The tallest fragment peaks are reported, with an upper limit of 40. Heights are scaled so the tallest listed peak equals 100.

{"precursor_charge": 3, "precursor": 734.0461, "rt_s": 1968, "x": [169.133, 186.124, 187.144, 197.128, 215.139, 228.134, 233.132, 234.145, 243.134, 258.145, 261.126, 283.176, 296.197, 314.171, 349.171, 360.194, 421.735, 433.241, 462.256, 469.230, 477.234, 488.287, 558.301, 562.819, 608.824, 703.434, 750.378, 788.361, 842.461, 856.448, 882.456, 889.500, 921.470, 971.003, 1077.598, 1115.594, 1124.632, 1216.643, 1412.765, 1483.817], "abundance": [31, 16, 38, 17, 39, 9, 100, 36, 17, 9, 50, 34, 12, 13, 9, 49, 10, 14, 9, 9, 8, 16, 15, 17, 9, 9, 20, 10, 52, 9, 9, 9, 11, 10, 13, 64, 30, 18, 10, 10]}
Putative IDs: {"M[Oxidation]IVEGANGPVTPEADKILDSK": 0.99}
Modified residues: oxidation on M1 | Chemical formula: C94H158N24O34S | Mass error: +3.3 ppm | Matched intensity: 50% | Bond coverage: 11 of 20 | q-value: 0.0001 | Observed mass: 2199.116 Da
Ion assignments: 197.128 b2-64, 233.132 a2, 234.145 y2, 261.126 b2, 296.197 b3-64, 349.171 y3, 360.194 b3, 462.256 y4, 558.301 y10^2+, 608.824 y11^2+, 703.434 y6, 788.361 b8, 856.448 y17^2+, 889.500 y8, 1115.594 y10, 1216.643 y11, 1412.765 y13

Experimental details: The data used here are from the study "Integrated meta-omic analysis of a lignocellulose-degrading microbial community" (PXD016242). Cells separated from substrate by centrifugation, bead-beating lysis, SDS-PAGE with each lane cut into 16 slices, in-gel trypsin digestion, C18 desalting; nanoLC-MS/MS on Q Exactive, 90 min gradient, data-dependent top-10, label-free quantification. Experimental condition: organism: SEM1b microbial consortium (Ruminiclostridium thermocellum, Coprothermobacter proteolyticus, Methanothermobacter thermautotrophicus and others); material: cells from culture; medium: spruce cellulose medium; time: 23 h. Proteins were subjected to digestion with trypsin. Acquired on Q Exactive with HCD.